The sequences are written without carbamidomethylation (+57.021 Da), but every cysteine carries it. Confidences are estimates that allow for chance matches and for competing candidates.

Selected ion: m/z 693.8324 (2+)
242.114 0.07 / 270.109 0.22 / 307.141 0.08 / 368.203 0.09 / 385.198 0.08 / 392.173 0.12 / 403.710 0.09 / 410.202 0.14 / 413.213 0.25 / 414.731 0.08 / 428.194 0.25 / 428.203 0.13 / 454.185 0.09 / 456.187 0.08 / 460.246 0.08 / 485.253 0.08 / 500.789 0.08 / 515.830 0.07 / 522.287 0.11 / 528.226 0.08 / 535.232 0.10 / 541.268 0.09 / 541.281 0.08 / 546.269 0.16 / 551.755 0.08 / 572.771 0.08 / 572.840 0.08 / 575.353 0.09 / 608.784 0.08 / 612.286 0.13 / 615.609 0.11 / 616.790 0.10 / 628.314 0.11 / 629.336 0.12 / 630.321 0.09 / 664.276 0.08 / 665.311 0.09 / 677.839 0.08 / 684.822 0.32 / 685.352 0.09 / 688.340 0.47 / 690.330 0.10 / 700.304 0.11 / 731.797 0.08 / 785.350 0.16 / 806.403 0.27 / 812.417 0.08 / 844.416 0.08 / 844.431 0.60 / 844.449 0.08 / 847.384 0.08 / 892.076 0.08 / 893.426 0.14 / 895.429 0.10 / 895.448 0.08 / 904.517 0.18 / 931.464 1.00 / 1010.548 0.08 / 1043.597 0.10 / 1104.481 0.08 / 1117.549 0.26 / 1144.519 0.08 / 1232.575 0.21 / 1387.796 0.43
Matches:
- GPDWSGVFQHEK (confidence 0.99)
Modified residues: none | Formula: C63H87N17O19 | Precursor error: +10.0 ppm | Intensity explained: 44% | Observed mass: 1385.650 Da
Fragment annotation:
242.114: a3
270.109: b3
385.198: y6-H2O(2+)
413.213: y3
428.194: a4
456.187: b4
541.268: y4
616.790: y10(2+)
665.311: y11(2+)
684.822: precursor-H2O(2+)
688.340: y5
844.431: y7
931.464: y8
1117.549: y9
1232.575: y10

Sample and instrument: Species of origin: Chryseobacterium nematophagum. Sample conditions: material: culture supernatant (secreted proteins); time: overnight culture; extract: TCA precipitation. enzyme=trypsin. Analysis was carried out on timsTOF HT.